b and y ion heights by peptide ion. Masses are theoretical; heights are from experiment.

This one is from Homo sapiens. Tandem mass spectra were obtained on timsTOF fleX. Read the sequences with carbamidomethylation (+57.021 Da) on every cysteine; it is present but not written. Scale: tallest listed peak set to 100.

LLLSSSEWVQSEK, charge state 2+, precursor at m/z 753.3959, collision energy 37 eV
Mz 905.436 Int 51 (y7)
Mz 916.477 Int 45 (b8)
Mz 992.468 Int 100 (y8)
Mz 1015.546 Int 29 (b9)
Mz 1079.500 Int 41 (y9)
Mz 1143.604 Int 46 (b10)
Mz 1166.532 Int 27 (y10)
Mz 1279.616 Int 22 (y11)

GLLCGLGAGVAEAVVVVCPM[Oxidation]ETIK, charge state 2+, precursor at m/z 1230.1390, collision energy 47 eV
Mz 894.406 Int 49 (y7)
Mz 898.482 Int 36 (b10)
Mz 969.519 Int 100 (b11)
Mz 993.474 Int 11 (y8)
Mz 1092.543 Int 56 (y9)
Mz 1098.561 Int 26 (b12)

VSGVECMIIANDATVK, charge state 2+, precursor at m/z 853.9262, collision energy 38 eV
Mz 831.457 Int 57 (y8)
Mz 876.395 Int 45 (b8)
Mz 944.541 Int 75 (y9)
Mz 989.479 Int 100 (b9)
Mz 1075.582 Int 45 (y10)

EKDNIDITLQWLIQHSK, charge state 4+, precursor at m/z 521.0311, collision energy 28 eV
Mz 911.510 Int 20 (y7)
Mz 912.486 Int 100 (y15++)
Mz 929.457 Int 29 (b8)
Mz 1039.568 Int 93 (y8)
Mz 1152.652 Int 47 (y9)

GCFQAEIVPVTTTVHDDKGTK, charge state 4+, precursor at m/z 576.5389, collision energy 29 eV
Mz 800.390 Int 34 (y7)
Mz 806.350 Int 17 (b7)
Mz 878.422 Int 19 (b16++)
Mz 899.458 Int 100 (y8)
Mz 905.419 Int 55 (b8)
Mz 1000.506 Int 52 (y9)
Mz 1101.553 Int 40 (y10)
Mz 1202.601 Int 40 (y11)